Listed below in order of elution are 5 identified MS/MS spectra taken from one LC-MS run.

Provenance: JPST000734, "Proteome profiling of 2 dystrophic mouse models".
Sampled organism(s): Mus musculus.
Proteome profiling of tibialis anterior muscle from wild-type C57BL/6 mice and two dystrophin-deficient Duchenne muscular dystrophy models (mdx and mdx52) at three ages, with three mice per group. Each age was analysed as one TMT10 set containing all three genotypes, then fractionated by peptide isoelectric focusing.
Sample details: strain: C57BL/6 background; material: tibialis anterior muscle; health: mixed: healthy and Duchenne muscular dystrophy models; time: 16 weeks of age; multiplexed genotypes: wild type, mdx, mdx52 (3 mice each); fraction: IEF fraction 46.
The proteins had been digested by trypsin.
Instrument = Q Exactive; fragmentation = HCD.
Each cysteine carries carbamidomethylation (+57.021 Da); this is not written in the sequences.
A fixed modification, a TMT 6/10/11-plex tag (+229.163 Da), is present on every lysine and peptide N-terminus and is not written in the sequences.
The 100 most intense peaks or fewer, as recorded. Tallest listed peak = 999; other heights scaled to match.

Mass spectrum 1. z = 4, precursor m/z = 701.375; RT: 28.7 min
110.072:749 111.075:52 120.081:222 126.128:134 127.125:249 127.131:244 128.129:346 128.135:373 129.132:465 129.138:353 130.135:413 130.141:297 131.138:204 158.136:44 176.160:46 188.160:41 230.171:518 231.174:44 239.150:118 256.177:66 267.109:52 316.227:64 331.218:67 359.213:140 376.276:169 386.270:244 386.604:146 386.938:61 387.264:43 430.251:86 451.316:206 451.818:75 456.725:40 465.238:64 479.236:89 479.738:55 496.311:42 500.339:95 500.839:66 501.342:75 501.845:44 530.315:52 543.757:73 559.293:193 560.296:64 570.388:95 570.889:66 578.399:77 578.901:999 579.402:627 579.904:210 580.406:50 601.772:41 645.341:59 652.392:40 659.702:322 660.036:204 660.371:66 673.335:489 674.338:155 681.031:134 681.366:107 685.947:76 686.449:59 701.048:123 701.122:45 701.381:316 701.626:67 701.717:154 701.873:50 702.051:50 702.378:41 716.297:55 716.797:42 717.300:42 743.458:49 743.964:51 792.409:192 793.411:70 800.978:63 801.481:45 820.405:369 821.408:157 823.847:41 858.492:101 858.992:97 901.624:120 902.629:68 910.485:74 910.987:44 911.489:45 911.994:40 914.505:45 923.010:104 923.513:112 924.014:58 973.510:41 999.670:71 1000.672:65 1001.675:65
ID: EAENFHEDDDVDVRPAKK via the M+1 peak
Posterior probability: 99%
Calculated mass: 2800.4600 Da
Share of listed intensity explained: 78%
Precursor neutral mass: 2801.471 Da (M+1 peak)
Interpreted peaks: 376.276 y1+ | 901.624 y4+ | 451.316 y4++ | 578.901 y6++ | 386.270 y6+++ | 685.947 y8++ | 743.458 y9++ | 800.978 y10++ | 858.492 y11++ | 923.010 y12++ | 359.213 b1+ | 430.251 b2+ | 559.293 b3+ | 673.335 b4+ | 820.405 b5+ | 479.236 b6++ | 543.757 b7++ | 716.297 b10++ | 570.388 y6-NH3++ | 331.218 a1+ | 645.341 a4+ | 792.409 a5+ | 701.122 prec++++ | 256.177 internal-VR | 267.109 internal-HE | 110.072 Imm-H | 120.081 Imm-F | 230.171 whole tag | 126.128 tag reporter | 127.125 tag reporter | 127.131 tag reporter | 128.129 tag reporter | 128.135 tag reporter | 129.132 tag reporter | 129.138 tag reporter | 130.135 tag reporter | 130.141 tag reporter | 131.138 tag reporter | 111.075 Imm-H iso1 | 231.174 whole tag iso1 | 386.604 y6+++ iso1 | 386.938 y6+++ iso2 | 451.818 y4++ iso1 | 479.738 b6++ iso1 | 560.296 b3+ iso1 | 570.889 y6-NH3++ iso1 | 579.402 y6++ iso1 | 579.904 y6++ iso2 | 580.406 y6++ iso3 | 674.338 b4+ iso1 | 686.449 y8++ iso1 | 716.797 b10++ iso1 | 717.300 b10++ iso2 | 743.964 y9++ iso1 | 793.411 a5+ iso1 | 801.481 y10++ iso1 | 821.408 b5+ iso1 | 858.992 y11++ iso1 | 902.629 y4+ iso1 | 923.513 y12++ iso1 | 924.014 y12++ iso2

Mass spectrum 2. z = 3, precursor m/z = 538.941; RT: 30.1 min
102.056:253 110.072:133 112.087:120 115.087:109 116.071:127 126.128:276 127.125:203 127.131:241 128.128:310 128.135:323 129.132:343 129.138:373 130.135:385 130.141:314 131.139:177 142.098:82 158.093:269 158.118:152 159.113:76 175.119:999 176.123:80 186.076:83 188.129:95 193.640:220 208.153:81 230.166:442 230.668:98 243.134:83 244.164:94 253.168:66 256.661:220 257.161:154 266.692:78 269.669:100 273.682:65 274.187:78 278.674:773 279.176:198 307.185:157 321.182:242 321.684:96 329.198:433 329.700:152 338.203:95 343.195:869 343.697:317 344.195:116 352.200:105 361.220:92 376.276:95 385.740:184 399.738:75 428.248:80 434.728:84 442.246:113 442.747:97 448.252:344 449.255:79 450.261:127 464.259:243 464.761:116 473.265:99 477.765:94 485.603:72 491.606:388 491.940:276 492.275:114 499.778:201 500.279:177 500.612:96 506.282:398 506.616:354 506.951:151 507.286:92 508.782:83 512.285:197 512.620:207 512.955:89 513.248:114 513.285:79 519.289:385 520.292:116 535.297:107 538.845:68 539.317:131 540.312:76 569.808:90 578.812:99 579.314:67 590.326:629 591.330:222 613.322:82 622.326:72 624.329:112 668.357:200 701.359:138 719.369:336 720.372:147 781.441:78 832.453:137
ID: RTS[Phospho]ELEAASSVR
Posterior probability: 95%
Calculated mass: 1613.7977 Da
Share of listed intensity explained: 64%
Precursor neutral mass: 1613.801 Da
Interpreted peaks: 175.119 y1+ | 274.187 y2+ | 361.220 y3+ | 448.252 y4+ | 519.289 y5+ | 590.326 y6+ | 719.369 y7+ | 832.453 y8+ | 193.640 b1++ | 244.164 b2++ | 513.248 b6++ | 158.093 y1-NH3+ | 701.359 y7-H2O+ | 278.674 b3-H3PO4++ | 343.195 b4-H3PO4++ | 399.738 b5-H3PO4++ | 464.259 b6-H3PO4++ | 499.778 b7-H3PO4++ | 535.297 b8-H3PO4++ | 578.812 b9-H3PO4++ | 622.326 b10-H3PO4++ | 506.282 prec-H3PO4+++ | 243.134 internal-EL | 102.056 Imm-E | 112.087 Imm-R-NH3 | 126.128 tag reporter | 127.125 tag reporter | 127.131 tag reporter | 128.128 tag reporter | 128.135 tag reporter | 129.132 tag reporter | 129.138 tag reporter | 130.135 tag reporter | 130.141 tag reporter | 131.139 tag reporter | 176.123 y1+ iso1 | 279.176 b3-H3PO4++ iso1 | 343.697 b4-H3PO4++ iso1 | 449.255 y4+ iso1 | 464.761 b6-H3PO4++ iso1 | 500.279 b7-H3PO4++ iso1 | 506.616 prec-H3PO4+++ iso1 | 506.951 prec-H3PO4+++ iso2 | 507.286 prec-H3PO4+++ iso3 | 520.292 y5+ iso1 | 579.314 b9-H3PO4++ iso1 | 591.330 y6+ iso1 | 720.372 y7+ iso1

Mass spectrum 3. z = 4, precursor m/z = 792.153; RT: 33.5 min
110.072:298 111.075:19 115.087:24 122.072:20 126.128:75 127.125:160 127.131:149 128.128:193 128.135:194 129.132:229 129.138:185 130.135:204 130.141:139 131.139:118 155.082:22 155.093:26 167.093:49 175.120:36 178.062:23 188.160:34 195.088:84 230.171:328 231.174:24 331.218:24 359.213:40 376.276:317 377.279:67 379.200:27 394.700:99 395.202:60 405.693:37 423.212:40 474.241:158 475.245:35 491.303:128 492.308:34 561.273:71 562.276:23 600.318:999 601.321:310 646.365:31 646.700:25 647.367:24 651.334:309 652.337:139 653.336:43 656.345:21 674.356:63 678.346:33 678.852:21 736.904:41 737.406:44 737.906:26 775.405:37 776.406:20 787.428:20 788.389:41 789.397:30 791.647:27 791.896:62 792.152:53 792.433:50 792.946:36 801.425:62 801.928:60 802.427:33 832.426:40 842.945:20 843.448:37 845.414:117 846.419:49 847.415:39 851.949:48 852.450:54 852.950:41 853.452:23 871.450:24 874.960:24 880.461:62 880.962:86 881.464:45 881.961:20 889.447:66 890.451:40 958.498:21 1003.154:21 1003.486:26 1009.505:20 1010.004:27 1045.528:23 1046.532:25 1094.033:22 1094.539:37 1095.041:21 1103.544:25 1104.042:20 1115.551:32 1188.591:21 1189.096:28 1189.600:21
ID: EDSLTGGPEKETGPCTSLGHCDK via the M+3 peak
Posterior probability: 99%
Calculated mass: 3161.5578 Da
Share of listed intensity explained: 72%
Precursor neutral mass: 3164.583 Da (M+3 peak)
Interpreted peaks: 376.276 y1+ | 491.303 y2+ | 651.334 y3+ | 788.389 y4+ | 394.700 y4++ | 845.414 y5+ | 423.212 y5++ | 958.498 y6+ | 1045.528 y7+ | 359.213 b1+ | 474.241 b2+ | 561.273 b3+ | 674.356 b4+ | 775.405 b5+ | 832.426 b6+ | 889.447 b7+ | 1115.551 b9+ | 736.904 b10++ | 801.425 b11++ | 851.949 b12++ | 880.461 b13++ | 656.345 b4-H2O+ | 842.945 b12-H2O++ | 1094.033 b17-H2O++ | 1094.539 b17-NH3++ | 331.218 a1+ | 646.365 a4+ | 155.082 internal-GP | 167.093 internal-GH-CO | 195.088 internal-GH | 395.202 internal-SLGH | 110.072 Imm-H | 230.171 whole tag | 126.128 tag reporter | 127.125 tag reporter | 127.131 tag reporter | 128.128 tag reporter | 128.135 tag reporter | 129.132 tag reporter | 129.138 tag reporter | 130.135 tag reporter | 130.141 tag reporter | 131.139 tag reporter | 111.075 Imm-H iso1 | 231.174 whole tag iso1 | 377.279 y1+ iso1 | 475.245 b2+ iso1 | 492.308 y2+ iso1 | 562.276 b3+ iso1 | 647.367 a4+ iso1 | 652.337 y3+ iso1 | 653.336 y3+ iso2 | 737.406 b10++ iso1 | 737.906 b10++ iso2 | 776.406 b5+ iso1 | 789.397 y4+ iso1 | 801.928 b11++ iso1 | 802.427 b11++ iso2 | 843.448 b12-H2O++ iso1 | 846.419 y5+ iso1 | 847.415 y5+ iso2 | 852.450 b12++ iso1 | 852.950 b12++ iso2 | 853.452 b12++ iso3 | 880.962 b13++ iso1 | 881.464 b13++ iso2 | 881.961 b13++ iso3 | 890.451 b7+ iso1 | 1046.532 y7+ iso1 | 1095.041 b17-NH3++ iso1

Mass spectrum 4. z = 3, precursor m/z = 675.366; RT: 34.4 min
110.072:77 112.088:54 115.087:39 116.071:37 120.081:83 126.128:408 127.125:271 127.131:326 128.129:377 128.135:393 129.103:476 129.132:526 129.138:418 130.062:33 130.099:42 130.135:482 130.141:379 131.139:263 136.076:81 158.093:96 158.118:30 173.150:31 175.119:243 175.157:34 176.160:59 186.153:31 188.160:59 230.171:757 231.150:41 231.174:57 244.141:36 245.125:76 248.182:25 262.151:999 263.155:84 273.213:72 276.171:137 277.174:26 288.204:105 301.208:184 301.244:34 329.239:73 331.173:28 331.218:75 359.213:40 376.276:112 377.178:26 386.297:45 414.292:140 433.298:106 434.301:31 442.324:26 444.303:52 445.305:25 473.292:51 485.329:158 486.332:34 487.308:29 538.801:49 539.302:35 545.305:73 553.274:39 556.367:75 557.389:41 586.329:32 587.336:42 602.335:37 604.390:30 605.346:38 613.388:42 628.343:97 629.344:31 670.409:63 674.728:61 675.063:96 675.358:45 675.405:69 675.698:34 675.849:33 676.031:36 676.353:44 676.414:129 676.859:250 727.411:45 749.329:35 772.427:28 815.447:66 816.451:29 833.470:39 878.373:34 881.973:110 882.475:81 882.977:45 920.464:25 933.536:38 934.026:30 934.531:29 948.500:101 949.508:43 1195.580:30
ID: ALAAGGYDVEKNN[Deamidated]SR
Posterior probability: 99%
Calculated mass: 2023.0740 Da
Share of listed intensity explained: 68%
Precursor neutral mass: 2023.076 Da
Interpreted peaks: 175.119 y1+ | 262.151 y2+ | 377.178 y3+ | 538.801 y7++ | 301.208 b1+ | 414.292 b2+ | 485.329 b3+ | 556.367 b4+ | 613.388 b5+ | 670.409 b6+ | 833.470 b7+ | 948.500 b8+ | 881.973 b13++ | 158.093 y1-NH3+ | 244.141 y2-H2O+ | 245.125 y2-NH3+ | 273.213 a1+ | 386.297 a2+ | 487.308 internal-EK | 587.336 internal-KNN[Deamidated] | 112.088 Imm-R-NH3 | 136.076 Imm-Y | 230.171 whole tag | 126.128 tag reporter | 127.125 tag reporter | 127.131 tag reporter | 128.129 tag reporter | 128.135 tag reporter | 129.132 tag reporter | 129.138 tag reporter | 130.135 tag reporter | 130.141 tag reporter | 131.139 tag reporter | 231.174 whole tag iso1 | 263.155 y2+ iso1 | 486.332 b3+ iso1 | 539.302 y7++ iso1 | 882.475 b13++ iso1 | 882.977 b13++ iso2 | 949.508 b8+ iso1

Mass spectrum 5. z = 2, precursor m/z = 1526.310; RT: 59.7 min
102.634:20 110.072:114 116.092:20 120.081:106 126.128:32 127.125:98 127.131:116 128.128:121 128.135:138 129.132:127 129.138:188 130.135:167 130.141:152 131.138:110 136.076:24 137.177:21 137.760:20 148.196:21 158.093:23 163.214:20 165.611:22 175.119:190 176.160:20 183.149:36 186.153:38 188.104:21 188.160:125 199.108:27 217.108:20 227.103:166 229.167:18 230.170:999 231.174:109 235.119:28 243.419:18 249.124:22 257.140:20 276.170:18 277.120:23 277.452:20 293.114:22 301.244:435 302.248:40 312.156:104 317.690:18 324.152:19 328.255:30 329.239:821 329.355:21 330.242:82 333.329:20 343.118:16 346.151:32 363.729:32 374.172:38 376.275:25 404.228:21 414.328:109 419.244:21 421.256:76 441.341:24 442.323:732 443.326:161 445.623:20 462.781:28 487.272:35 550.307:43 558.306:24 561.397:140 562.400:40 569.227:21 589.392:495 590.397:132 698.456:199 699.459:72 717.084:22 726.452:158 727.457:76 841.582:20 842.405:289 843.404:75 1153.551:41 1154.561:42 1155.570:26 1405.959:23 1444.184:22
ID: VIFHPEFLSSTSPLLPVDYEEFVR via the M+1 peak
Posterior probability: 90%
Calculated mass: 3049.6004 Da
Share of listed intensity explained: 88%
Precursor neutral mass: 3050.605 Da (M+1 peak)
Interpreted peaks: 175.119 y1+ | 421.256 y3+ | 842.405 y6+ | 1153.551 y9+ | 329.239 b1+ | 442.323 b2+ | 589.392 b3+ | 726.452 b4+ | 158.093 y1-NH3+ | 404.228 y3-NH3+ | 301.244 a1+ | 414.328 a2+ | 561.397 a3+ | 698.456 a4+ | 199.108 internal-PE-CO | 227.103 internal-PE | 235.119 internal-HP | 249.124 internal-EF-CO | 277.120 internal-EF | 293.114 internal-YE | 312.156 internal-PVD | 374.172 internal-PEF | 569.227 internal-YEEF | 110.072 Imm-H | 120.081 Imm-F | 136.076 Imm-Y | 230.170 whole tag | 126.128 tag reporter | 127.125 tag reporter | 127.131 tag reporter | 128.128 tag reporter | 128.135 tag reporter | 129.132 tag reporter | 129.138 tag reporter | 130.135 tag reporter | 130.141 tag reporter | 131.138 tag reporter | 231.174 whole tag iso1 | 302.248 a1+ iso1 | 330.242 b1+ iso1 | 443.326 b2+ iso1 | 562.400 a3+ iso1 | 590.397 b3+ iso1 | 699.459 a4+ iso1 | 727.457 b4+ iso1 | 843.404 y6+ iso1 | 1154.561 y9+ iso1 | 1155.570 y9+ iso2